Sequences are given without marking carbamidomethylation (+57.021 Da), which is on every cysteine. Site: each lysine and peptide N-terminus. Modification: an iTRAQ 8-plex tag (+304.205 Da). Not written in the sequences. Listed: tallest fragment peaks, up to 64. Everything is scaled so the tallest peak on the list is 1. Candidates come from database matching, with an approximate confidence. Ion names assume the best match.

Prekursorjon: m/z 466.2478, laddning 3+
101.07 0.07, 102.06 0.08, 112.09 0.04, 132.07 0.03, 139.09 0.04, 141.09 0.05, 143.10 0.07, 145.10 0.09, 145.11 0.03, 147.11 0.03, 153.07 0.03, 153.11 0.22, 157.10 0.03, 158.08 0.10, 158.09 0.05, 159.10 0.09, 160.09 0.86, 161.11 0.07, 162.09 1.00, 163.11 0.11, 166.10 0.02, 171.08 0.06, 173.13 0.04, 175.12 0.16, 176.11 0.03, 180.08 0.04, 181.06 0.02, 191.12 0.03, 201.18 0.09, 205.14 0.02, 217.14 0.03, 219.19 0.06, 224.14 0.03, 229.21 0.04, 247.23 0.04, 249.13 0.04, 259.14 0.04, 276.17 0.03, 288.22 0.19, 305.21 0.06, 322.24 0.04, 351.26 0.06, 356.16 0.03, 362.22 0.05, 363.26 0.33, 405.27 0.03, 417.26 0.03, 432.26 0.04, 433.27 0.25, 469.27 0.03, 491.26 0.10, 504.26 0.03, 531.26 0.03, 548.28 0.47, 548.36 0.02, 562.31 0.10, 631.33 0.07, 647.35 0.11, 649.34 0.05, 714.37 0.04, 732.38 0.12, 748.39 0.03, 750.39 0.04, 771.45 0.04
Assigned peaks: 175.12 -> y1, 276.17 -> y2, 491.26 -> y5, 548.28 -> y6, 647.35 -> y7, 748.39 -> y8, 433.27 -> b1, 562.31 -> b2, 649.34 -> b3, 750.39 -> b4, 158.09 -> y1-17, 259.14 -> y2-17, 531.26 -> y6-17, 631.33 -> b3-18, 732.38 -> b4-18, 405.27 -> a1, 101.07 -> Imm-Q, 102.06 -> Imm-E, 112.09 -> Imm-R-17, 305.21 -> whole tag
Proposed sequence: QESTVGGGTTR
Reliability: confident
Elemental formula: C49[13C]7H97N18[15N]O22
Intensity explained: 31%
Bond coverage: 8 of 10
Precursor neutral mass: 1395.722 Da

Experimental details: Species of origin: Homo sapiens. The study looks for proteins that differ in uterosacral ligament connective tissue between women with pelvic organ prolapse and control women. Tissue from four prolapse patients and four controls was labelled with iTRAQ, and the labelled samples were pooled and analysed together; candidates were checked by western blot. Experimental condition: material: uterosacral ligament connective tissue. Proteolysis was carried out with trypsin. The instrument used was Q Exactive.